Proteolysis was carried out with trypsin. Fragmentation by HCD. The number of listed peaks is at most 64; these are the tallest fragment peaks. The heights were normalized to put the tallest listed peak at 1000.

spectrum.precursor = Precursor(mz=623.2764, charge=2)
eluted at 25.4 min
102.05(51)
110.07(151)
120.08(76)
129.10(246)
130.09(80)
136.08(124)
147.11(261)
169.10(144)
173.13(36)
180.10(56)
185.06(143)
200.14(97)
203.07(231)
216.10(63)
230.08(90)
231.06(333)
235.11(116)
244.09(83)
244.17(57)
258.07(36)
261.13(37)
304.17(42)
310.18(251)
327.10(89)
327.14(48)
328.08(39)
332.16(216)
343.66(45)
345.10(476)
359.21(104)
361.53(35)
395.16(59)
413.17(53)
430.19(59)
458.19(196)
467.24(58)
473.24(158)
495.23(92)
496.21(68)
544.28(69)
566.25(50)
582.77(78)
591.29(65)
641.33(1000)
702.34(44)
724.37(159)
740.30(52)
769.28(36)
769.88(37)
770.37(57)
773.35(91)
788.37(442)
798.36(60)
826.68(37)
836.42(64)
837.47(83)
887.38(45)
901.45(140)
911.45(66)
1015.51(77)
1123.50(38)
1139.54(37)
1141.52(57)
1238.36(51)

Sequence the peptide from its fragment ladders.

Precursor m/z = 623.2764, charge = 2+, neutral mass = 1244.538 Da.

Reading from the C-terminal end, the y series starts at water plus a proton (19.018):
y1 147.11: +128.09 = K
y2 310.18: +163.07 = Y
y3 473.24: +163.06 = Y
y5 641.33: +168.09 = possibly A + P (order not shown)
y6 788.37: +147.04 = M(+15.99)
y7 901.45: +113.08 = L/I
Spacing between the final y ion and MH+: 344.10 = a gap, not read here

b-ion series, N-terminus onward, starting at 1.007 (a proton):
b2 231.06: +230.05 = a mass that would fit D + D
b3 345.10: +114.04 = N
b4 458.19: +113.09 = L/I

Reading, N- to C-terminus: [230.05 Da]NLM(+15.99)[168.09 Da]YYK (unresolved stretches are given as masses). L = Leu or Ile.

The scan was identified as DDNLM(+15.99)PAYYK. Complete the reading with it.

Gap 230.05 -> DD (230.054)
Gap 168.09 -> PA (168.090)
Total: 1244.538 Da calculated, 1244.538 Da from the precursor.

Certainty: almost certain, 99%
Assigned peaks: 129.10 y1-H2O | 130.09 y1-NH3 | 136.08 imm Y | 147.11 y1 | 169.10 PA internal | 203.07 a2 | 230.08 DN internal | 231.06 b2 | 235.11 AY internal | 261.13 LM(+15.99) internal | 310.18 y2 | 327.10 b3-H2O | 327.14 YY internal | 328.08 b3-NH3 | 332.16 PAY internal | 345.10 b3 | 430.19 a4 | 458.19 b4 | 473.24 y3 | 641.33 y5 | 724.37 y6-CH4SO | 788.37 y6 | 901.45 y7